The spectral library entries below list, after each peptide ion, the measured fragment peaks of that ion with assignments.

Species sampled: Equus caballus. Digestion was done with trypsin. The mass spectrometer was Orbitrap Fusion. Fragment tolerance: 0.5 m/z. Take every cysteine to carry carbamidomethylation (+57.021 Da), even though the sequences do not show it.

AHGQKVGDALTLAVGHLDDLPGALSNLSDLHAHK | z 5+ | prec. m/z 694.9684
<peaks>
- (487.50 19)
- (519.39 11)
- (557.89 8)
- (564.74 8)
- (600.55 12)
- (616.48 11)
- (619.37 14)
- (631.97 13) b(13)++
- (633.40 13)
- (634.24 23)
- (635.33 16)
- (640.61 9)
- (643.46 11)
- (649.46 11)
- (651.28 9)
- (652.85 8)
- (658.28 10)
- (659.34 16)
- (665.36 9)
- (673.26 10)
- (674.26 8)
- (676.35 30)
- (677.34 74)
- (678.30 18)
- (680.77 21)
- (681.57 10)
- (682.38 8)
- (684.90 33)
- (688.15 78)
- (721.59 8)
- (722.98 14)
- (724.21 8)
- (730.53 29)
- (731.44 10)
- (737.66 12)
- (746.51 13)
- (761.07 26)
- (770.47 16)
- (772.32 10)
- (775.65 7)
- (776.71 22)
- (784.65 9)
- (789.05 9)
- (793.48 8) b(8)
- (798.73 19)
- (807.54 19) y(7)
- (808.68 12) y(7) iso1
- (811.77 9)
- (816.78 100)
- (826.52 8)
- (832.18 39) y(24)+++
- (833.00 15)
- (835.60 8)
- (836.67 12)
- (864.09 10)
- (870.34 10)
- (894.03 17)
- (902.24 16) y(17)++
- (950.15 47) b(19)++
- (951.05 17)
- (997.95 9)
- (1006.64 49) b(20)++
- (1007.62 19)
- (1119.34 13) b(23)++
</peaks>
Reliability: high, 99%